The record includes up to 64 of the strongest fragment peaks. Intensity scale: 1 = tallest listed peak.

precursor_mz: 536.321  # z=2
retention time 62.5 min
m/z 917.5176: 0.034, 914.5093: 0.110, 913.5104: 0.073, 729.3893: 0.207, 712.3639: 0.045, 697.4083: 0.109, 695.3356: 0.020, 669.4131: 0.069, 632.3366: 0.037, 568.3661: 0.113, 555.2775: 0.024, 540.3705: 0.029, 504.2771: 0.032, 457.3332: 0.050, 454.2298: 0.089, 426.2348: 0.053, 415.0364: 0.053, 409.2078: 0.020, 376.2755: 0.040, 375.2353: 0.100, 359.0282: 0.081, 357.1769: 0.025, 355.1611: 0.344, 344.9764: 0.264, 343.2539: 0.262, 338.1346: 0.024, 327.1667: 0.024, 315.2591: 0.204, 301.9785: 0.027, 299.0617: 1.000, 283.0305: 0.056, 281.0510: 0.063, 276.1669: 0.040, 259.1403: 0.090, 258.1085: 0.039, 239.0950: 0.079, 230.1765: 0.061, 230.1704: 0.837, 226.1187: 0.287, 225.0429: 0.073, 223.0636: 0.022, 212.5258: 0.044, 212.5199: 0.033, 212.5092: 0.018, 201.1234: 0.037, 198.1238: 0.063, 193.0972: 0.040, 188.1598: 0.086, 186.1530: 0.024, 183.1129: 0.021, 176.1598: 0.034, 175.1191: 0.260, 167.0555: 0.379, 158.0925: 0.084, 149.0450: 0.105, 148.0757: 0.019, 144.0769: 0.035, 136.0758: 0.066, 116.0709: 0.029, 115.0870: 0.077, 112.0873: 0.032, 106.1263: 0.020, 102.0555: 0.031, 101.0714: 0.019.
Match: (+229.16)-LPQEVTR (0.99)
Chemical formula: C44[13C]4H83N12[15N]O14
Calculated mass: 1070.6287 Da
Intensity explained: 46%
Bond coverage: 6 of 6
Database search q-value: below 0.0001
From protein: Ribosomal L1 domain-containing protein CG13096 (CG13096, Q9VLK2)
Position in protein: 435-441
Residues the ladder does not order: none
Peaks accounted for:
y1 175.1191
y2 276.1669
y3 375.2353
y4 504.2771
y5 632.3366
y6 729.3893
b1 343.2539
b3 568.3661
b4 697.4083
y1-NH3 158.0925
y2-NH3 259.1403
y6-NH3 712.3639
a1 315.2591
a3 540.3705
a4 669.4131
internal PQE 355.1611
internal QEV 357.1769
internal PQEV 454.2298
internal PQEVT 555.2775
imm(Q) 101.0714
imm(E) 102.0555
imm(R-NH3) 112.0873
tag ion 230.1704

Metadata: The analysed material came from Drosophila melanogaster. Protease used: trypsin. Dissociation method: HCD.